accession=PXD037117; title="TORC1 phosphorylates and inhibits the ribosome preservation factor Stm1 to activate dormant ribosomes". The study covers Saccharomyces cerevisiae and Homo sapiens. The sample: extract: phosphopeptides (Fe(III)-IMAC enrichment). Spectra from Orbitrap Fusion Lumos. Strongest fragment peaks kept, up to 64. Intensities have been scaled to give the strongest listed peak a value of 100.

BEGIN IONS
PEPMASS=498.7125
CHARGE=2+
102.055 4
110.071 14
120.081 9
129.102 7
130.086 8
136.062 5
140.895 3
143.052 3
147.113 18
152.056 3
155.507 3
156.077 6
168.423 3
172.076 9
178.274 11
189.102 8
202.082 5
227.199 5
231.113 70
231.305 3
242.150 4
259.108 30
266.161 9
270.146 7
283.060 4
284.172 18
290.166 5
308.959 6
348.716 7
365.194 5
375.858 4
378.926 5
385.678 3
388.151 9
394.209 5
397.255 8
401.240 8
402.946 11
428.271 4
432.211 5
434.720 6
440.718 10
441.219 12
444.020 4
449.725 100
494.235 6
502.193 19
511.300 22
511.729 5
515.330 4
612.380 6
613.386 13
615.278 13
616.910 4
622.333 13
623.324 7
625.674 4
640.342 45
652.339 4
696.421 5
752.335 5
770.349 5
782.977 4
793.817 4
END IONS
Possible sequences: {"[Acetyl]-S[Phospho]FENLHK": "99%"}
PTMs: acetylation on the N-terminus and phosphorylation on S1
Precursor mass error: -0.9 ppm
Bonds covered: 6 of 6
Observed mass: 995.410 Da
Order not shown by the fragments: none
Peak annotations: 147.11 -> y1 +K | 284.17 -> y2 +H | 397.26 -> y3 +L | 511.30 -> y4 +N | 640.34 -> y5 +E | 394.21 -> y6++ +F | 129.10 -> y1-H2O | 130.09 -> y1-NH3 | 266.16 -> y2-H2O | 622.33 -> y5-H2O | 259.11 -> b2-H3PO4 | 388.15 -> b3-H3PO4 | 502.19 -> b4-H3PO4 | 615.28 -> b5-H3PO4 | 752.34 -> b6-H3PO4 | 449.73 -> p-H3PO4++ | 365.19 -> internal NLH | 494.24 -> internal ENLH | 102.06 -> immonium E | 110.07 -> immonium H | 120.08 -> immonium F